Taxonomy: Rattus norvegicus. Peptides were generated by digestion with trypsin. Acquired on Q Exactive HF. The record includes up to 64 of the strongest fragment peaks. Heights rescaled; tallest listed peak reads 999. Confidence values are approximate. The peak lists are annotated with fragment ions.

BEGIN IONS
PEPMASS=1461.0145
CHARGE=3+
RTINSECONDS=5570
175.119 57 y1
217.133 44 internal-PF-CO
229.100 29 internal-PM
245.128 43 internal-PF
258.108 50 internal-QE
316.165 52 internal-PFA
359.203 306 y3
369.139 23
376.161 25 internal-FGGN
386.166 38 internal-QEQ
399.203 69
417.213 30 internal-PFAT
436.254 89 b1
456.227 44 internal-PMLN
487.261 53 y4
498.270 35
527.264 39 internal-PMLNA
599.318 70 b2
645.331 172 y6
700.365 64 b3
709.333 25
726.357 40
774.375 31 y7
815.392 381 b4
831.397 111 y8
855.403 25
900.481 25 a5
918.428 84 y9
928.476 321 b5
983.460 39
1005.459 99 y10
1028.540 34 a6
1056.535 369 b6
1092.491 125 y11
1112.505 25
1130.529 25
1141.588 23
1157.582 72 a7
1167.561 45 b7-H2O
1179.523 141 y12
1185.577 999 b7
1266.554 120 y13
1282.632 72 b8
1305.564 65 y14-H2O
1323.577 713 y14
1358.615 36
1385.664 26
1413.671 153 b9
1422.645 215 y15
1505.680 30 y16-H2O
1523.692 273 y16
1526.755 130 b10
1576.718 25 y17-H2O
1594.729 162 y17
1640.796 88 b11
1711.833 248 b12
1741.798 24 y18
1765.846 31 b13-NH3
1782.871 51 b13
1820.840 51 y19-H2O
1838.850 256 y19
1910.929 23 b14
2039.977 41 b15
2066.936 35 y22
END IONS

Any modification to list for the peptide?
Yes. Reportable: a TMTpro tag on the N-terminus.

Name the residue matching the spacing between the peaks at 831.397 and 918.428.
Gap of 87.031 observed, consistent with residue mass 87.032 for serine (S).

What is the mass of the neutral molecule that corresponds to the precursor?
4380.022 Da = 3 × (m/z − 1.00728).

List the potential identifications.
(tmtpro)-MYTDIQEPMLNAAQEQFGGNPFATVGSSSSSGEGTQPSR
Conf.: very strong

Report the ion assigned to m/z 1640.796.
At m/z 1640.796 the ion is b11, which denotes the first 11 residues (MYTDIQEPMLN), charge 1+.

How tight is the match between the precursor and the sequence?
With a calculated m/z of 1461.0151, the error comes to -0.4 ppm.